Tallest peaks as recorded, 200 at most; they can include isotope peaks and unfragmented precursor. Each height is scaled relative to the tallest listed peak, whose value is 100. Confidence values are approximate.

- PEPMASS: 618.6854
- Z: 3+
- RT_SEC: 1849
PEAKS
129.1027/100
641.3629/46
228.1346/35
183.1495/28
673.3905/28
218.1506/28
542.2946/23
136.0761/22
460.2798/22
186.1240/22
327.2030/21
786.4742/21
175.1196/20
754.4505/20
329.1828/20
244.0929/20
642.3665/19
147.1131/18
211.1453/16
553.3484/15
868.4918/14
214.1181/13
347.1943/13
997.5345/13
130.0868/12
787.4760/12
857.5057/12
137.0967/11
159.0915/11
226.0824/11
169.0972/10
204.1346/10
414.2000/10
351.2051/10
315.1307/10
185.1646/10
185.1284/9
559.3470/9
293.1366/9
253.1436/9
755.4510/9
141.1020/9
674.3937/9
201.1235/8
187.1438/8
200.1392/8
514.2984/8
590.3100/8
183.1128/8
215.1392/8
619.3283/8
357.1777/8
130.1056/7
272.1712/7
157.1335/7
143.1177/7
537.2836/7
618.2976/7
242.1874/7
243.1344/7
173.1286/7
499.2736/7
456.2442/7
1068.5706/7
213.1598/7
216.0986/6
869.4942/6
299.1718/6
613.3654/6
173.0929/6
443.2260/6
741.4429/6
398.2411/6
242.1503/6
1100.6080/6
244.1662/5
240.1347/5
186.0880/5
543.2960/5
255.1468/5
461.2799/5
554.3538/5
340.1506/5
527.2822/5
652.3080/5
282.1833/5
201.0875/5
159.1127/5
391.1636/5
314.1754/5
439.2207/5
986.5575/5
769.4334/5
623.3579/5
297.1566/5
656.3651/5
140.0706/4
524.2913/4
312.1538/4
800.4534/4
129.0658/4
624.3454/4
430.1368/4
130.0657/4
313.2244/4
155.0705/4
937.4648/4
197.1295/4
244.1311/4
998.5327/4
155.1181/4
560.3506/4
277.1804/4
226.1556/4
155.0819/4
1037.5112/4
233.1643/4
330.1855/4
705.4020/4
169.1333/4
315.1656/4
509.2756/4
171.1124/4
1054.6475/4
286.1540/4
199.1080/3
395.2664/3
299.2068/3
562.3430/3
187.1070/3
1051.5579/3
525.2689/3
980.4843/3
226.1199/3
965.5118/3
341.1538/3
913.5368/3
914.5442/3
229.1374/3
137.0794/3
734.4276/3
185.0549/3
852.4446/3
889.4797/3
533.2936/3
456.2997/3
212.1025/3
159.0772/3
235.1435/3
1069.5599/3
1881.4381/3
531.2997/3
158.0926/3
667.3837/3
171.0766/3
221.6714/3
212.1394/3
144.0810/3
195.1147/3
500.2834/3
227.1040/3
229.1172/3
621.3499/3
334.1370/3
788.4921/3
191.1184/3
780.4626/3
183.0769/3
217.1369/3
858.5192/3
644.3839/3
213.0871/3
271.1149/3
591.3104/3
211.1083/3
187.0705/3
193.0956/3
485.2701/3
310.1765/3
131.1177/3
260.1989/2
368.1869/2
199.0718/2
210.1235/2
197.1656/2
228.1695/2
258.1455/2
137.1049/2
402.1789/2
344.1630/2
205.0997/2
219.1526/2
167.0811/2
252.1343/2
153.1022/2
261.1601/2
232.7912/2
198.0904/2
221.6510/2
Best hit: KGQEVVLNEALNVIEAK
How sure: secure, 99%
Mods: none
Mass error: +4.6 ppm
Matched intensity: 46%
Cleavages seen: 14 of 16
Protein: Proteasome-associated ATPase (arc, A0A0K2GG68)
Residues: 141-157
Neutral mass: 1853.034 Da
Order not shown by the fragments: K1-G2, Q3-E4
Annotated peaks: {"129.1027": "y1-18", "130.0868": "y1-17", "130.1056": "y1-18 isotope", "147.1131": "y1", "169.0972": "b2-17", "186.1240": "b2", "200.1392": "y2-18", "201.1235": "y2-17", "218.1506": "y2", "219.1526": "y2 isotope", "297.1566": "b3-17", "299.1718": "int(ALN)", "315.1307": "int(GQE)", "327.2030": "int(VLN)", "329.1828": "y3-18", "330.1855": "y3-18 isotope", "347.1943": "y3", "357.1777": "int(QEV)", "398.2411": "int(ALNV)", "414.2000": "int(GQEV)", "443.2260": "b4", "456.2442": "int(QEVV)", "460.2798": "y4", "461.2799": "y4 isotope", "485.2701": "y9-17^2", "499.2736": "b9^2", "514.2984": "a5", "525.2689": "b5-17", "542.2946": "b5", "543.2960": "b5 isotope", "559.3470": "y5", "560.3506": "y5 isotope", "613.3654": "a6", "623.3579": "b6-18", "641.3629": "b6", "642.3665": "b6 isotope", "656.3651": "y6-17", "673.3905": "y6", "674.3937": "y6 isotope", "754.4505": "b7", "755.4510": "b7 isotope", "786.4742": "y7", "787.4760": "y7 isotope", "857.5057": "y8", "868.4918": "b8", "869.4942": "b8 isotope", "986.5575": "y9", "997.5345": "b9", "998.5327": "b9 isotope", "1068.5706": "b10", "1100.6080": "y10"}

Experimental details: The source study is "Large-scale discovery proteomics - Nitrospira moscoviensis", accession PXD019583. Sample from Nitrospira moscoviensis. Sample details: strain: M-1; genome: NZ_CP011801.1; material: cells; medium: NOB mineral salts medium with nitrite; setting: membrane bioreactor, steady state; extract: membrane protein fraction (DDM solubilised). Enzyme used for proteolysis: trypsin. Instrument of acquisition: Q Exactive.